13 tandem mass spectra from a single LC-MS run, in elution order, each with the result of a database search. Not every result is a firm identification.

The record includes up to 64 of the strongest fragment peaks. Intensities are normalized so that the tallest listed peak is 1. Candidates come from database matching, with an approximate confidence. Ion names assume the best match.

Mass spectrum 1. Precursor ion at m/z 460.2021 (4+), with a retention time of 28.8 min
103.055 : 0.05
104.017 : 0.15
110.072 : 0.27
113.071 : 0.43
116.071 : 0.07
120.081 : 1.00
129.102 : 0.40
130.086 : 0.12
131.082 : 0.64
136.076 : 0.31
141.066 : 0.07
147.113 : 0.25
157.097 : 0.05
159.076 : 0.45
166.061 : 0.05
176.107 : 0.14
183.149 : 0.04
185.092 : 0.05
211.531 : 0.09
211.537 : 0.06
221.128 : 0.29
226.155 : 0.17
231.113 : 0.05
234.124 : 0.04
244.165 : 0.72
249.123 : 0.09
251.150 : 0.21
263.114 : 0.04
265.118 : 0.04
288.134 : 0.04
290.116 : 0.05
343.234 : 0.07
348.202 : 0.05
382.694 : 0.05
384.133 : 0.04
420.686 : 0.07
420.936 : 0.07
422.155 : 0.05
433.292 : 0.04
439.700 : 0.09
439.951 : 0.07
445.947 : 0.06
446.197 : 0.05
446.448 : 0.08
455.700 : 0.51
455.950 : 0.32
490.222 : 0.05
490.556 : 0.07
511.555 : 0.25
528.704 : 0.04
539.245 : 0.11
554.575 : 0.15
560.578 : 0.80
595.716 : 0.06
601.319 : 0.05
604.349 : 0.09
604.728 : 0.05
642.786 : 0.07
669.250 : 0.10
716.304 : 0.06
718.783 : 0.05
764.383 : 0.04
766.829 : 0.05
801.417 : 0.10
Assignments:
m/z 147.113: y(1) +K
m/z 244.165: y(2) +P
m/z 343.234: y(3) +V
m/z 601.319: y(5) +EE
m/z 764.383: y(6) +Y
m/z 382.694: y(6)^2
m/z 642.786: y(10)^2
m/z 716.304: y(11)^2 +M(ox)
m/z 766.829: y(12)^2 +T
m/z 511.555: y(12)^3
m/z 560.578: y(13)^3 +F
m/z 420.686: y(13)^4
m/z 445.947: y(14)^4 +T
m/z 159.076: b(2) +GT
m/z 129.102: y(1)-18
m/z 130.086: y(1)-17
m/z 226.155: y(2)-18
m/z 141.066: b(2)-18
m/z 288.134: b(3)-18
m/z 528.704: b(9)-18^2
m/z 131.082: a(2)
m/z 455.700: p-18^4
m/z 455.950: p-17^4
m/z 221.128: internal TF-28
m/z 231.113: internal TF-18
m/z 249.123: internal TF
m/z 384.133: internal HMD
m/z 422.155: internal YEE
m/z 110.072: immonium H
m/z 120.081: immonium F
m/z 136.076: immonium Y
m/z 420.936: y(13)^4+i
m/z 446.197: y(14)^4+i
m/z 446.448: y(14)^4+2i
Rank 1: GTFTM(ox)HMDHYEEVPK, probability 0.75; alternatively GTFTMHM(ox)DHYEEVPK, probability 0.20

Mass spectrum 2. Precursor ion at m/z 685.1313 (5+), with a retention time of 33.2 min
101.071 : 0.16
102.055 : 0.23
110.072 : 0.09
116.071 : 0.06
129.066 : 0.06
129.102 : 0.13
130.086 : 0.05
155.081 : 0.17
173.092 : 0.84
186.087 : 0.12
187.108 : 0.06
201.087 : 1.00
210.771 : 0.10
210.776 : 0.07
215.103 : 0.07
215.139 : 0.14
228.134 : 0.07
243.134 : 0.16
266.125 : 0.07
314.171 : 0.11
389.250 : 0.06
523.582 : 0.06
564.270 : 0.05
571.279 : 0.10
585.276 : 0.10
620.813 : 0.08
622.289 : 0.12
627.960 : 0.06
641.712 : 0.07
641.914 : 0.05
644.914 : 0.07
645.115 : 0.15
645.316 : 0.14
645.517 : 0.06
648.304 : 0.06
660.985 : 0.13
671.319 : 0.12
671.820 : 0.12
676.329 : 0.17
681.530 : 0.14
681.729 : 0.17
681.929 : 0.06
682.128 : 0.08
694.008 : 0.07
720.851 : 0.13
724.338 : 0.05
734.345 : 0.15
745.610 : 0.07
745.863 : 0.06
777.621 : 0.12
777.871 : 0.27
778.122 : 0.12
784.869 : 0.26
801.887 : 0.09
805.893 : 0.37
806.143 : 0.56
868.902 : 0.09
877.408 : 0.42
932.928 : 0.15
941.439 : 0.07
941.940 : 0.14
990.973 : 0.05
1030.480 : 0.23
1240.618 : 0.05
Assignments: -
Rank 1: no reliable match

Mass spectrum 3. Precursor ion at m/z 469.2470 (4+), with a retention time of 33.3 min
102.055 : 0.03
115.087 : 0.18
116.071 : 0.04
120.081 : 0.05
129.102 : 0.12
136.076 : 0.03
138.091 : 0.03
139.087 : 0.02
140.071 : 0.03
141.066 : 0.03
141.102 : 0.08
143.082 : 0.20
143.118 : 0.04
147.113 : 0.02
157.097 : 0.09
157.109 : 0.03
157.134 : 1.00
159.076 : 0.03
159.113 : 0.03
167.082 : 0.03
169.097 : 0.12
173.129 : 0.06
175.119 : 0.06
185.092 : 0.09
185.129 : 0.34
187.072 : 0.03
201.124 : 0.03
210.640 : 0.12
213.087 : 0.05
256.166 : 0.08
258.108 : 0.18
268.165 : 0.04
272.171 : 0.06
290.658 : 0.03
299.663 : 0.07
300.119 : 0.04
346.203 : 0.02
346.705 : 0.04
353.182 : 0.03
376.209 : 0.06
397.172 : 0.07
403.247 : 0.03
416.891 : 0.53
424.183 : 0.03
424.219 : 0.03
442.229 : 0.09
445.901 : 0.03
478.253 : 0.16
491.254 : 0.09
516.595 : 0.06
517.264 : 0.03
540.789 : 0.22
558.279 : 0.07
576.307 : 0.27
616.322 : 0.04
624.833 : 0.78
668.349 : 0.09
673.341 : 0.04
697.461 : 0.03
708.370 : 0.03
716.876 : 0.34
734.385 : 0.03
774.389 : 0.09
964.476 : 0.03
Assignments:
m/z 175.119: y(1) +R
m/z 272.171: y(2) +P
m/z 376.209: y(5)^2 +WHR
m/z 491.254: y(7)^2 +TE
m/z 540.789: y(8)^2 +V
m/z 576.307: y(9)^2 +A
m/z 624.833: y(10)^2 +P
m/z 416.891: y(10)^3
m/z 668.349: y(11)^2 +S
m/z 445.901: y(11)^3
m/z 716.876: y(12)^2 +P
m/z 478.253: y(12)^3
m/z 774.389: y(13)^2 +D
m/z 516.595: y(13)^3
m/z 185.129: b(2) +AI
m/z 256.166: b(3) +A
m/z 442.229: b(5) +AD
m/z 157.109: y(1)-18
m/z 734.385: y(5)-17
m/z 964.476: y(7)-17
m/z 616.322: y(10)-17^2
m/z 708.370: y(12)-17^2
m/z 424.219: b(5)-18
m/z 157.134: a(2)
m/z 115.087: internal AA-28
m/z 141.102: internal PA-28
m/z 143.082: internal AA
m/z 157.097: internal PS-28
m/z 159.076: internal AD-28
m/z 167.082: internal PS-18
m/z 169.097: internal PA
m/z 173.129: internal VT-28
m/z 185.092: internal PS
m/z 187.072: internal AD
m/z 201.124: internal VT
m/z 213.087: internal DP
m/z 258.108: internal AAD
m/z 268.165: internal PAV
m/z 300.119: internal DPS
m/z 353.182: internal PSPA
m/z 397.172: internal DPSP
m/z 102.055: immonium E
Rank 1: AIAADPSPAVTEWHRPR, probability 0.99
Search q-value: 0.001
Residues whose order the peaks leave open: A1-I2, T11-E12, W13-R15

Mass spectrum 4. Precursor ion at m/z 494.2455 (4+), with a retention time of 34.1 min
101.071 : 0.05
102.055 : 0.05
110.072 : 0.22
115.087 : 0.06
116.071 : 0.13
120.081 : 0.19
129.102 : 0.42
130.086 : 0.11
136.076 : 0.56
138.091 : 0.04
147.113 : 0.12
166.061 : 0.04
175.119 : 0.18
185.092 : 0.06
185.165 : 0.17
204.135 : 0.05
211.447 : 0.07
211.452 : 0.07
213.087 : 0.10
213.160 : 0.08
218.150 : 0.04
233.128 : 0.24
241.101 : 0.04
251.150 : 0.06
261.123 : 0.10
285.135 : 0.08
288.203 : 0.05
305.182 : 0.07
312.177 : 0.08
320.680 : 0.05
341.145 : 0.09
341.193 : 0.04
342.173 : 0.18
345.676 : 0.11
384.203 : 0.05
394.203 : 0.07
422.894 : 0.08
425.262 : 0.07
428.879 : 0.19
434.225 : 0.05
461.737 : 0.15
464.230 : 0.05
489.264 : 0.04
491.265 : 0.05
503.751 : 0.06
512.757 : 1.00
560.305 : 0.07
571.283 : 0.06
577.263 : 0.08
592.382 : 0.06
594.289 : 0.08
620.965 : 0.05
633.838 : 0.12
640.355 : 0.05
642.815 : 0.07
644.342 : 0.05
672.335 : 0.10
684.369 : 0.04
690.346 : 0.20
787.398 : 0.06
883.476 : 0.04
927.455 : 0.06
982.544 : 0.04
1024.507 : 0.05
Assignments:
m/z 147.113: y(1) +K
m/z 218.150: y(2) +A
m/z 305.182: y(3) +S
m/z 434.225: y(4) +E
m/z 571.283: y(5) +H
m/z 684.369: y(6) +L
m/z 927.455: y(8) +DQ
m/z 464.230: y(8)^2
m/z 1024.507: y(9) +P
m/z 512.757: y(9)^2
m/z 342.173: y(9)^3
m/z 594.289: y(10)^2 +Y
m/z 642.815: y(11)^2 +P
m/z 428.879: y(11)^3
m/z 620.965: y(16)^3
m/z 690.346: b(6)
m/z 345.676: b(6)^2
m/z 787.398: b(7) +P
m/z 394.203: b(7)^2
m/z 129.102: y(1)-18
m/z 130.086: y(1)-17
m/z 503.751: y(9)-18^2
m/z 672.335: b(6)-18
m/z 185.092: internal DP-28
m/z 213.087: internal DP
m/z 233.128: internal PY-28
m/z 251.150: internal LH
m/z 261.123: internal PY
m/z 341.145: internal PDQ
m/z 101.071: immonium Q
m/z 102.055: immonium E
m/z 110.072: immonium H
m/z 120.081: immonium F
m/z 136.076: immonium Y
Rank 1: IKEFGDPYPDQLHESAK, probability 0.99
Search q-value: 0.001
Residues whose order the peaks leave open: K2-D6, D10-Q11

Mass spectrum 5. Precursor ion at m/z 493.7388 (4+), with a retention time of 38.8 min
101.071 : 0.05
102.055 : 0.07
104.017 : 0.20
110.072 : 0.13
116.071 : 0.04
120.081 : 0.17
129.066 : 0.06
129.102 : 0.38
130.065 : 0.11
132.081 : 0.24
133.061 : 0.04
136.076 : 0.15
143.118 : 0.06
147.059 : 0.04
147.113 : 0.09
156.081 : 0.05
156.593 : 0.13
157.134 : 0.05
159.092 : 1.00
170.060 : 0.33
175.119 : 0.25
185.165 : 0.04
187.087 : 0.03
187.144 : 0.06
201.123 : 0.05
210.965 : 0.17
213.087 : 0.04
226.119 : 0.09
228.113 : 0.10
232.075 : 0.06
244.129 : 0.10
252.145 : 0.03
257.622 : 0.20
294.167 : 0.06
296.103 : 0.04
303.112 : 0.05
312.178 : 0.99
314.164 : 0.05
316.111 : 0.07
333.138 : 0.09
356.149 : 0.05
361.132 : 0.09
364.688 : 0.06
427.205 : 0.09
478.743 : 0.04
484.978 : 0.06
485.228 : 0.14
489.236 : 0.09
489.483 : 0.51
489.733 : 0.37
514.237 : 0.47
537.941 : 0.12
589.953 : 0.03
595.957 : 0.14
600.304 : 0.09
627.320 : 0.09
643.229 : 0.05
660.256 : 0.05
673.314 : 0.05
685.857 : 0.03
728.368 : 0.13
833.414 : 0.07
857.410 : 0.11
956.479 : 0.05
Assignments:
m/z 175.119: y(1) +R
m/z 312.178: y(2) +H
m/z 156.593: y(2)^2
m/z 427.205: y(3) +D
m/z 514.237: y(4) +S
m/z 257.622: y(4)^2
m/z 627.320: y(5) +L
m/z 314.164: y(5)^2
m/z 728.368: y(6) +T
m/z 364.688: y(6)^2
m/z 857.410: y(7) +E
m/z 956.479: y(8) +V
m/z 478.743: y(8)^2
m/z 600.304: y(10)^2 +DK
m/z 537.941: y(15)^3
m/z 595.957: y(16)^3 +C[+71.0371]
m/z 361.132: b(2) +WC[+71.0371]
m/z 660.256: b(6)
m/z 673.314: b(12)^2
m/z 294.167: y(2)-18
m/z 643.229: b(6)-17
m/z 333.138: a(2)
m/z 489.236: p-18^4
m/z 489.483: p-17^4
m/z 101.071: internal GA-28
m/z 129.066: internal GA
m/z 201.123: internal LS
m/z 232.075: internal C[+71.0371]G
m/z 244.129: internal DK
m/z 303.112: internal C[+71.0371]GA
m/z 102.055: immonium E
m/z 110.072: immonium H
m/z 159.092: immonium W
m/z 489.733: p-17^4+i
Rank 1: WC[+71.0371]GANGIDKVETLSDHR, probability 0.90

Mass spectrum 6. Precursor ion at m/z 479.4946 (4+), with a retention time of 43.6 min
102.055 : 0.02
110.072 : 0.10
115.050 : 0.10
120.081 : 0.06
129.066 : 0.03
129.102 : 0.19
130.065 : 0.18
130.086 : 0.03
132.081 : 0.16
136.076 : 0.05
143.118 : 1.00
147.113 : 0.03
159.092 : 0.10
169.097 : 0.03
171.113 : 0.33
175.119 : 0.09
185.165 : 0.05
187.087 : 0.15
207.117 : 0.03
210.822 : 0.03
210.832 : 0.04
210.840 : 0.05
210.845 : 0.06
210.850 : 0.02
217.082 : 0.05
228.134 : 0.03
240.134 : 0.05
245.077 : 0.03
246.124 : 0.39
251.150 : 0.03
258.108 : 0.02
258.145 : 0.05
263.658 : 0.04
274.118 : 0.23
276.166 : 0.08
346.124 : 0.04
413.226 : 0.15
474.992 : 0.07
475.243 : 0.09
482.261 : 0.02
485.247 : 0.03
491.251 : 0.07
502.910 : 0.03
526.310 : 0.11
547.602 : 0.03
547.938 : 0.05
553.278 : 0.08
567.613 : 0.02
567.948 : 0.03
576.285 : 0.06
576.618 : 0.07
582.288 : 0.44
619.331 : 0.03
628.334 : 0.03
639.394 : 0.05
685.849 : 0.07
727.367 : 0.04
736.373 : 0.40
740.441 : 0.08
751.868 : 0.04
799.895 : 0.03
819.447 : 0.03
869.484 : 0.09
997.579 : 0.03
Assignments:
m/z 175.119: y(1) +R
m/z 276.166: y(2) +T
m/z 413.226: y(3) +H
m/z 207.117: y(3)^2
m/z 526.310: y(4) +L
m/z 263.658: y(4)^2
m/z 639.394: y(5) +L
m/z 740.441: y(6) +T
m/z 869.484: y(7) +E
m/z 997.579: y(8) +K
m/z 628.334: y(10)^2 +EE
m/z 685.849: y(11)^2 +D
m/z 736.373: y(12)^2 +T
m/z 491.251: y(12)^3
m/z 553.278: y(13)^3 +W
m/z 582.288: y(14)^3 +S
m/z 171.113: b(2) +AV
m/z 258.145: b(3) +S
m/z 751.868: b(13)^2
m/z 619.331: y(10)-18^2
m/z 727.367: y(12)-18^2
m/z 240.134: b(3)-18
m/z 143.118: a(2)
m/z 474.992: p-18^4
m/z 475.243: p-17^4
m/z 217.082: internal TD
m/z 245.077: internal DE
m/z 246.124: internal SW-28
m/z 251.150: internal LH
m/z 274.118: internal SW
m/z 346.124: internal TDE
m/z 102.055: immonium E
m/z 110.072: immonium H
m/z 159.092: immonium W
Rank 1: AVSWTDEEKETLLHTR, probability 0.99
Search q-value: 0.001
Residues whose order the peaks leave open: A1-V2

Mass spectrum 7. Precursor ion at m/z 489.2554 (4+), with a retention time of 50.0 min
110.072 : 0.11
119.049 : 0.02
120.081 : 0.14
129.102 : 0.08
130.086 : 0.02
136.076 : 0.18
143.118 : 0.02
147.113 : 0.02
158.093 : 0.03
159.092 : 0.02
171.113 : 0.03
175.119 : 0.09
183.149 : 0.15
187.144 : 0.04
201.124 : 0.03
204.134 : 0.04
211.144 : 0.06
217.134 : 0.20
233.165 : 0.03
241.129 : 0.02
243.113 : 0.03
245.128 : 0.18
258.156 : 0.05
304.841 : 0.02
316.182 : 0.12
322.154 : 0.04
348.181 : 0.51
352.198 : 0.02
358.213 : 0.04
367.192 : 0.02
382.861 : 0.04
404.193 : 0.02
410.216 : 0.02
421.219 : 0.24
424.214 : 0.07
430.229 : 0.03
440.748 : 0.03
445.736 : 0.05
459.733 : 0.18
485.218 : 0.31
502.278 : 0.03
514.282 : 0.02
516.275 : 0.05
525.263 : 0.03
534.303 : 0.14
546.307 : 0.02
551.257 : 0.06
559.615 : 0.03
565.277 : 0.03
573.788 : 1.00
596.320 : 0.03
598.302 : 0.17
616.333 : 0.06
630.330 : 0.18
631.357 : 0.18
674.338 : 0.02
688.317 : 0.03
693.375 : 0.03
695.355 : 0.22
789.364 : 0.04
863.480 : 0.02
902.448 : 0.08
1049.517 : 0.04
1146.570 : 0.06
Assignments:
m/z 175.119: y(1) +R
m/z 322.154: y(2) +M(ox)
m/z 485.218: y(3) +Y
m/z 243.113: y(3)^2
m/z 598.302: y(4) +L
m/z 695.355: y(5) +P
m/z 348.181: y(5)^2
m/z 245.128: b(2) +PF
m/z 358.213: b(3) +I
m/z 596.320: b(5) +TH
m/z 367.192: b(6)^2 +H
m/z 424.214: b(7)^2 +N
m/z 459.733: b(8)^2 +A
m/z 516.275: b(9)^2 +L
m/z 1146.570: b(10) +D
m/z 573.788: b(10)^2
m/z 382.861: b(10)^3
m/z 630.330: b(11)^2 +I
m/z 158.093: y(1)-17
m/z 258.156: y(2)-64
m/z 421.219: y(3)-64
m/z 534.303: y(4)-64
m/z 631.357: y(5)-64
m/z 316.182: y(5)-64^2
m/z 565.277: b(10)-17^2
m/z 217.134: a(2)
m/z 183.149: internal IP-28
m/z 211.144: internal IP
m/z 352.198: internal ITH
m/z 110.072: immonium H
m/z 120.081: immonium F
m/z 136.076: immonium Y
Rank 1: PFITHHNALDIPLYM(ox)R, probability 0.90
Residues whose order the peaks leave open: P1-F2, T4-H5

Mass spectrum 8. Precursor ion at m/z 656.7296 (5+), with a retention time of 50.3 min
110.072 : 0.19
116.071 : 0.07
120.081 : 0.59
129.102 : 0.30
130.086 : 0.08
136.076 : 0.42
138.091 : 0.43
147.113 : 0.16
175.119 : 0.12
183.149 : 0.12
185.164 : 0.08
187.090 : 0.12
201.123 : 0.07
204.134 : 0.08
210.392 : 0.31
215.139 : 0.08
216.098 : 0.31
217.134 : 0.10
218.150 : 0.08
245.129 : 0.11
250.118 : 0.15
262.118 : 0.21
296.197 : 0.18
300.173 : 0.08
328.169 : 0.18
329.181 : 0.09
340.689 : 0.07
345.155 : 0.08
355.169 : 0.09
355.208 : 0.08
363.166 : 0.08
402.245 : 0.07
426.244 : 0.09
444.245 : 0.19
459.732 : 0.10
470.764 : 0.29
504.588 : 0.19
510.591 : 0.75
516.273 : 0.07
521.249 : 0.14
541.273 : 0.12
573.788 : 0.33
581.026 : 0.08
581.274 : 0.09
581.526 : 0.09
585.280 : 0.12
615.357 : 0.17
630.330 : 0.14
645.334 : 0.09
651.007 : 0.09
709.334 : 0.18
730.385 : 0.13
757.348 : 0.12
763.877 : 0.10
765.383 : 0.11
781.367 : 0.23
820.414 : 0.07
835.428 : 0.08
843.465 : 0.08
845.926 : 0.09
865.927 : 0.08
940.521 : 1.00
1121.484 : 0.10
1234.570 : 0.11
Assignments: -
Rank 1: not identified

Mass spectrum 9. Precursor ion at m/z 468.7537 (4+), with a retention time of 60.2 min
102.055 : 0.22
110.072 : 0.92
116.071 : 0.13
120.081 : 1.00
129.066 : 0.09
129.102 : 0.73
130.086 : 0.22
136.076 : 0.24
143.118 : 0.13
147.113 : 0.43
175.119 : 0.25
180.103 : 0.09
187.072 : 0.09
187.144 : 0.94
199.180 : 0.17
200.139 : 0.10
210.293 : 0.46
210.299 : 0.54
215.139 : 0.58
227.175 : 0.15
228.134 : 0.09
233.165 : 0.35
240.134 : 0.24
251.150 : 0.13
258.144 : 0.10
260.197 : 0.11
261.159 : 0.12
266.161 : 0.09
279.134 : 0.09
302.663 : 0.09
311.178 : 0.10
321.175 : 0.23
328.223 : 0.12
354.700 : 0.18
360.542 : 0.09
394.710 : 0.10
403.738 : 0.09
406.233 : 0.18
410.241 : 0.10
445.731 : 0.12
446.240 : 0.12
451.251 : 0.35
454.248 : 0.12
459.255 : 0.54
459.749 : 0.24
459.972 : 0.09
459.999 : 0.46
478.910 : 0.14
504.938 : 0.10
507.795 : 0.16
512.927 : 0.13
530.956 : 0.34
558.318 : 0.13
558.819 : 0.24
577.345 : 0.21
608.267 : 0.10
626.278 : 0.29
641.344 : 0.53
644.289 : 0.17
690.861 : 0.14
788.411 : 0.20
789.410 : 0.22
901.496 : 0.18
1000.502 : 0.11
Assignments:
m/z 147.113: y(1) +K
m/z 641.344: y(5)
m/z 321.175: y(5)^2
m/z 788.411: y(6) +F
m/z 394.710: y(6)^2
m/z 901.496: y(7) +L
m/z 451.251: y(7)^2
m/z 507.795: y(8)^2 +I
m/z 558.318: y(9)^2 +T
m/z 410.241: y(10)^3 +L
m/z 258.144: b(2) +EK
m/z 644.289: b(6)
m/z 129.102: y(1)-18
m/z 130.086: y(1)-17
m/z 266.161: y(2)-18
m/z 577.345: y(5)-64
m/z 240.134: b(2)-18
m/z 626.278: b(6)-18
m/z 102.055: a(1)
m/z 328.223: internal LTI
m/z 110.072: immonium H
m/z 120.081: immonium F
Rank 1: EKEEGALTILFPM(ox)IHK, probability 0.99
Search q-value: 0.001
Residues whose order the peaks leave open: E1-K2, E3-A6, P12-H15

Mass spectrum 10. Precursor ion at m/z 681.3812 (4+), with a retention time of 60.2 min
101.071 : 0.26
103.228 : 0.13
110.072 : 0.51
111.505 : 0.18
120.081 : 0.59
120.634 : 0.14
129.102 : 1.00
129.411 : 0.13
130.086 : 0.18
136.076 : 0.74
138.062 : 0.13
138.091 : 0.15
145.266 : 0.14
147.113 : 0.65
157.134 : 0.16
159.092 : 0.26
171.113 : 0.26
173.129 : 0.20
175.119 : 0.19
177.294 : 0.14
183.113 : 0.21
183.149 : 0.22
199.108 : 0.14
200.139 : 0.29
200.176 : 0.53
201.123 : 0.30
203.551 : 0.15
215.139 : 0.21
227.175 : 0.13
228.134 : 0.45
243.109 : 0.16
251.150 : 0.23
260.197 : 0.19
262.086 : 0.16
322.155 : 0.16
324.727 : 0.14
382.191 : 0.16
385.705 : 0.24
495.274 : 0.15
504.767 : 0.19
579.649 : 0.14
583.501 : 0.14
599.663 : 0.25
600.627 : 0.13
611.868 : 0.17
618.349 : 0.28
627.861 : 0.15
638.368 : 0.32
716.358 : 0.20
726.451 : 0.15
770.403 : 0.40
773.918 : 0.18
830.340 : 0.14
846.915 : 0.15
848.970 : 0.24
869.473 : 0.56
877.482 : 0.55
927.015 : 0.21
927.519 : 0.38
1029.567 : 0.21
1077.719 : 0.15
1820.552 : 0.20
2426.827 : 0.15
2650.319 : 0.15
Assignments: -
Rank 1: unknown

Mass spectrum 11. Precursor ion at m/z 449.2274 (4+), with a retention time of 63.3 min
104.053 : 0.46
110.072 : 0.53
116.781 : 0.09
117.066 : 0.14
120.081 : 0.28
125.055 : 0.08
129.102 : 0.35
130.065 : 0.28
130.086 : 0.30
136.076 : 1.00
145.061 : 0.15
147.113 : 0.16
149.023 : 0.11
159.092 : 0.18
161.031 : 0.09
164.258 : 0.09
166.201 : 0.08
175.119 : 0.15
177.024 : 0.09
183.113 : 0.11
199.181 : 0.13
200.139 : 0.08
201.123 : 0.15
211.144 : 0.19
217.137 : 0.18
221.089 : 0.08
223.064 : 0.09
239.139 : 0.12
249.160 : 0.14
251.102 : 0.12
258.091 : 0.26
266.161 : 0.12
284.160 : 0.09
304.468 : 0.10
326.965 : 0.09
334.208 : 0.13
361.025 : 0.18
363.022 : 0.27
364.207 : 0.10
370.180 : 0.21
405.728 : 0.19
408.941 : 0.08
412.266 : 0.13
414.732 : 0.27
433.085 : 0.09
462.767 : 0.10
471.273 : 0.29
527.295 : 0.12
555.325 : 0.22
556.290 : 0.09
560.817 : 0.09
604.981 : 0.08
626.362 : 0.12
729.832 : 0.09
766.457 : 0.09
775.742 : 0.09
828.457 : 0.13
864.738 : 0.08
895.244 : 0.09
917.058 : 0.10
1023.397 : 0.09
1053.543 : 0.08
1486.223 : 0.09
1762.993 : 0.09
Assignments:
m/z 147.113: y(1) +K
m/z 412.266: y(3) +HK
m/z 527.295: y(4) +D
m/z 626.362: y(5) +V
m/z 364.207: y(6)^2 +T
m/z 828.457: y(7) +T
m/z 414.732: y(7)^2
m/z 471.273: y(8)^2 +L
m/z 145.061: b(2) +GS
m/z 129.102: y(1)-18
m/z 130.086: y(1)-17
m/z 405.728: y(7)-18^2
m/z 258.091: b(3)-18
m/z 117.066: a(2)
m/z 183.113: internal TV-18
m/z 201.123: internal TV
m/z 266.161: internal HK
m/z 104.053: immonium M
m/z 110.072: immonium H
m/z 136.076: immonium Y
m/z 159.092: immonium W
Rank 1: GSMLWDYLTTVDHKK, probability 0.99
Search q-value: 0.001
Residues whose order the peaks leave open: G1-S2, M3-Y7, H13-K14

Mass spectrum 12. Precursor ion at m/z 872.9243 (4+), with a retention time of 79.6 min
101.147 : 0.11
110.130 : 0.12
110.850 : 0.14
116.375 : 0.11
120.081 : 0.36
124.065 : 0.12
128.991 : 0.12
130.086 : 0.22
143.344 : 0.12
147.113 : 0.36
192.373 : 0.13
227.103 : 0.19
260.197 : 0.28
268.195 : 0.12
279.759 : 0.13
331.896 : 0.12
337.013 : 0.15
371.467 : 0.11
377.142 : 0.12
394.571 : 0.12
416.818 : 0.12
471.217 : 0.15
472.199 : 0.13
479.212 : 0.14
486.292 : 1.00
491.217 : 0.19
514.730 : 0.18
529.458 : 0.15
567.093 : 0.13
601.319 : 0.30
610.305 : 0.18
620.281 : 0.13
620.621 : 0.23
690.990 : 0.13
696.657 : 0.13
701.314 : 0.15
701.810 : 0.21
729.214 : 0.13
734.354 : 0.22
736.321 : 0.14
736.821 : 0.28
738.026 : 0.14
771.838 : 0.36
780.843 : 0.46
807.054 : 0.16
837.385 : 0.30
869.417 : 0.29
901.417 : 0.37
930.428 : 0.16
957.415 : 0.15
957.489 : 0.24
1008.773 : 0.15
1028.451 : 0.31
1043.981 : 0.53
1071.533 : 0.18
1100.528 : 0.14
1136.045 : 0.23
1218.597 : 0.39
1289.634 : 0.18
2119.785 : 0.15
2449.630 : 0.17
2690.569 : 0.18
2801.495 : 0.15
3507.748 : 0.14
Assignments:
m/z 147.113: y(1) +K
m/z 260.197: y(2) +I
m/z 486.292: y(4) +PE
m/z 601.319: y(5) +D
m/z 957.489: y(8) +DQI
m/z 1071.533: y(9) +N
m/z 1218.597: y(10) +F
m/z 1289.634: y(11) +A
m/z 957.415: b(8)
m/z 479.212: b(8)^2
m/z 1028.451: b(9) +A
m/z 514.730: b(9)^2
m/z 620.281: b(11)^2 +PN
m/z 701.810: b(12)^2 +Y
m/z 780.843: b(14)^2 +SA
m/z 837.385: b(15)^2 +L
m/z 901.417: b(16)^2 +Q
m/z 1043.981: b(19)^2 +GLD
m/z 1100.528: b(20)^2 +L
m/z 1136.045: b(21)^2 +A
m/z 130.086: y(1)-17
m/z 736.321: b(13)-18^2
m/z 771.838: b(14)-18^2
m/z 227.103: internal PE
m/z 471.217: internal NDQI
m/z 120.081: immonium F
Rank 1: RGSDEQHFAPNYSALQGLDLAFNDQIDPEIK, probability 0.99
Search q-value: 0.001
Residues whose order the peaks leave open: R1-F8, P10-N11, S13-A14, G17-D19, D24-I26, P28-E29

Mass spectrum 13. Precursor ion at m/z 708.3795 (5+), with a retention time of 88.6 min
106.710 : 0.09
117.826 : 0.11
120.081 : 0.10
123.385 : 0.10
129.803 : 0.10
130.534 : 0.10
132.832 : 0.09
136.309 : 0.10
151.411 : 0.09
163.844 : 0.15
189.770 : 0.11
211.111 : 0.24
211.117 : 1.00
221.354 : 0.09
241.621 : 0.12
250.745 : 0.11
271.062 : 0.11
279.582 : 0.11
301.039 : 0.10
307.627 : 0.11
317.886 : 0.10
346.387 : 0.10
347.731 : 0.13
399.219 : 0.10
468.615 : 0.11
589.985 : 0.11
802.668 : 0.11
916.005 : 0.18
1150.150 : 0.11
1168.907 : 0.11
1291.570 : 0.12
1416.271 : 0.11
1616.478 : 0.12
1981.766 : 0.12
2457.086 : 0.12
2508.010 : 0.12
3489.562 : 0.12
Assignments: -
Rank 1: unknown

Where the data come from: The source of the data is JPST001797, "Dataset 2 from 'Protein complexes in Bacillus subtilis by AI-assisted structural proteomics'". The specimen is from Bacillus subtilis subsp. subtilis str. 168. In-cell DSSO crosslinking, lysis, insoluble debris fraction, tryptic digestion, SCX enrichment/fractionation then peptide SEC; LC-MS/MS on Q Exactive HF with Ultimate 3000 UHPLC. Recorded for this sample: strain: 168; material: cell debris (insoluble fraction); treatment: in-cell crosslinking with DSSO; fraction: SCX 13. Digestion protease: trypsin. Data were collected on Q Exactive HF.